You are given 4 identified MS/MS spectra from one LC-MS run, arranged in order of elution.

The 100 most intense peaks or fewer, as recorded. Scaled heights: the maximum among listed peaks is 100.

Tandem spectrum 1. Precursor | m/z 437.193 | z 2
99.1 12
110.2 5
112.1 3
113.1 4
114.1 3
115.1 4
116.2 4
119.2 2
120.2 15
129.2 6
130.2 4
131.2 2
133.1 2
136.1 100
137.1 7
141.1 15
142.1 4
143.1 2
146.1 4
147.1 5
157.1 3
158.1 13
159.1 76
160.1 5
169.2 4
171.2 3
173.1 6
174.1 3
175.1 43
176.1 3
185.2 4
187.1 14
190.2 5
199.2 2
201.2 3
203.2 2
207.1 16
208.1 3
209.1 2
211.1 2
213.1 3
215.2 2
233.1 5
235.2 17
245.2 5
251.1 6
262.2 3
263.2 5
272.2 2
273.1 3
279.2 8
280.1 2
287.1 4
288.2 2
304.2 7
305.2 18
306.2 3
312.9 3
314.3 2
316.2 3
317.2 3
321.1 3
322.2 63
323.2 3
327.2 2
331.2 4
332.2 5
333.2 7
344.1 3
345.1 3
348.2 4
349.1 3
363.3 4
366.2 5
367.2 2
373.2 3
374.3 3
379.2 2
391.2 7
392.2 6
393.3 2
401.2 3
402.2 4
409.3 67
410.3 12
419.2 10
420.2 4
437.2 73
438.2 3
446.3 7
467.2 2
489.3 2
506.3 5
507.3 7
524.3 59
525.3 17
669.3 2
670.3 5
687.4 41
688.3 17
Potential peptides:
  DAYDSFR 99%
Fragment matches:
136.1	imm Y
159.1	a2
409.3	y3
322.2	y2
524.3	y4
175.1	y1
687.4	y5
305.2	y2-NH3
688.3	y5 M+1
525.3	y4 M+1
120.2	imm F
187.1	b2
158.1	y1-NH3
410.3	y3 M+1
507.3	y4-NH3
506.3	y4-H2O
332.2	b3-H2O
169.2	b2-H2O
669.3	y5-H2O

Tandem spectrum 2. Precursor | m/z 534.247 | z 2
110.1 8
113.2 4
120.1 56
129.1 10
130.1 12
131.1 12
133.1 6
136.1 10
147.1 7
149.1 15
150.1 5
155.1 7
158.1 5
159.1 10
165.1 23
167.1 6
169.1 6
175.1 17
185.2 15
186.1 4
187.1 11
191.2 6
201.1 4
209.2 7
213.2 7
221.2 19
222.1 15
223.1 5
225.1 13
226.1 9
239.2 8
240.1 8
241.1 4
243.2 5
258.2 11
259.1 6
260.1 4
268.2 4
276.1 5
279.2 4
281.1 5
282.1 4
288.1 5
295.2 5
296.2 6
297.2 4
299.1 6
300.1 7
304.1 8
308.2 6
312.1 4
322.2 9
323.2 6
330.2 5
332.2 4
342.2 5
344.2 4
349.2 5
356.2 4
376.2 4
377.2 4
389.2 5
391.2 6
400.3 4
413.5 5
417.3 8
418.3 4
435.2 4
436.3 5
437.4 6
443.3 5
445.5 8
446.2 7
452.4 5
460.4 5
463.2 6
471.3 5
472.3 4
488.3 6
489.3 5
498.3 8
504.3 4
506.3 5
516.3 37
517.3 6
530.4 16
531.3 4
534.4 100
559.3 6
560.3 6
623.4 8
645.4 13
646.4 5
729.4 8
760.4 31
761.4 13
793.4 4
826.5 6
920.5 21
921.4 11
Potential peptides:
  FC[+57.0215]DDLIER 99%
Fragment matches:
760.4	y6
920.5	y7
175.1	y1
530.4	y4
761.4	y6 M+1
645.4	y5
921.4	y7 M+1
304.1	y2
417.3	y3
308.2	b2
646.4	y5 M+1
158.1	y1-NH3
531.3	y4 M+1
400.3	y3-NH3

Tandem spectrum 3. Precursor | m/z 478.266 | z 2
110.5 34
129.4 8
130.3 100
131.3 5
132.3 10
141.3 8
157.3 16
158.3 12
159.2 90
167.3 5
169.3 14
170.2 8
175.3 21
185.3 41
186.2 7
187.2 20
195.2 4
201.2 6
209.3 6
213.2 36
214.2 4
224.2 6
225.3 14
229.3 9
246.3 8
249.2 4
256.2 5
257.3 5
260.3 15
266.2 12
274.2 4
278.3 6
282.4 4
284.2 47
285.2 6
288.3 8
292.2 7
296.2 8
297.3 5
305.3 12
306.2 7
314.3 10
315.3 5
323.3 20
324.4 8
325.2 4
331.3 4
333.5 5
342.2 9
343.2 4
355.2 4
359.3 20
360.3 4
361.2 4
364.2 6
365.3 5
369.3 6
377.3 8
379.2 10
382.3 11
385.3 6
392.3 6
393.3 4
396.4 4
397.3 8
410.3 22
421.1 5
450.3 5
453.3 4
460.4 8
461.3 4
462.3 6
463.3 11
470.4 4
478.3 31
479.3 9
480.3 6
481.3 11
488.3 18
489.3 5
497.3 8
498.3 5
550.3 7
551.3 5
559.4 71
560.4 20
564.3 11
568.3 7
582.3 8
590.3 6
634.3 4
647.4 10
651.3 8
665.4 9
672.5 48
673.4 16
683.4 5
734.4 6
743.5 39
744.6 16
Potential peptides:
  DPALAELAR 99%
Fragment matches:
559.4	y5
672.5	y6
284.2	b3
185.3	a2
743.5	y7
213.2	b2
175.3	y1
560.4	y5 M+1
359.3	y3
488.3	y4
673.4	y6 M+1
744.6	y7 M+1
266.2	b3-H2O
379.2	b4-H2O
397.3	b4
246.3	y2
256.2	a3
489.3	y4 M+1
360.3	y3 M+1
470.4	y4-H2O
195.2	b2-H2O

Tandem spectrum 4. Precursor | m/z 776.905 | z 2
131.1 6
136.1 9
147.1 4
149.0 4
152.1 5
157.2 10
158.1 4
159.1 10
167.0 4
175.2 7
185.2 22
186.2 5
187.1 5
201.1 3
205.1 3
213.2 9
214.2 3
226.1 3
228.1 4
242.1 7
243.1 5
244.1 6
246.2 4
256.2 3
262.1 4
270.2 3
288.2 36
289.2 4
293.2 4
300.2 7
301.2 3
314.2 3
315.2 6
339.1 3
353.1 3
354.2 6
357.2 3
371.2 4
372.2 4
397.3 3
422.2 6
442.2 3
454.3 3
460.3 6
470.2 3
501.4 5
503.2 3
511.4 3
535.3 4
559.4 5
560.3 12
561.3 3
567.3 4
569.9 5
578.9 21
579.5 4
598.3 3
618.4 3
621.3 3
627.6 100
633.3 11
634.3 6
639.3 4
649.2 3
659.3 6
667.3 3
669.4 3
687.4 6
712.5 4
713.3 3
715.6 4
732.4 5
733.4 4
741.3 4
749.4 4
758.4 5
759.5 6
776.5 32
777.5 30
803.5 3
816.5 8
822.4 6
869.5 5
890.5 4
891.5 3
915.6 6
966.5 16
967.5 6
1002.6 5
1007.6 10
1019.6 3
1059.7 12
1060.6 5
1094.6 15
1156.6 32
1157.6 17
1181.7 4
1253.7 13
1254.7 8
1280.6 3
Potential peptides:
  ALDPPGSVEQVGDLR 99%
Fragment matches:
627.6	y12++
288.2	y2
1156.6	y11
185.2	b2
578.9	y11++
1157.6	y11 M+1
966.5	a10
1253.7	y12
1059.7	y10
157.2	a2 or y1-H2O
816.5	y7
1254.7	y12 M+1
175.2	y1
300.2	b3
687.4	y6
460.3	y4
915.6	y8
1002.6	y9
1060.6	y10 M+1
559.4	y5
397.3	b4

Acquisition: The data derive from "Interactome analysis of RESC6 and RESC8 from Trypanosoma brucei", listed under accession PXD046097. Organism of origin: Trypanosoma brucei. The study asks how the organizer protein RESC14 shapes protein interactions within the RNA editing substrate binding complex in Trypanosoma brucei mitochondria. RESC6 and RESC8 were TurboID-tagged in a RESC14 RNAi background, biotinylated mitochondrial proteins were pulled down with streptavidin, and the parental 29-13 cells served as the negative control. Sample details: strain: procyclic form 29-13; material: mitochondrial extract; extract: streptavidin pulldown of biotinylated proteins; genotype: RESC8-TurboID, RESC14 RNAi. Digestion of the proteins employed trypsin. Acquisition: HCD on Orbitrap Fusion Lumos. Fragments were measured at unit resolution, so match them within 0.5 m/z.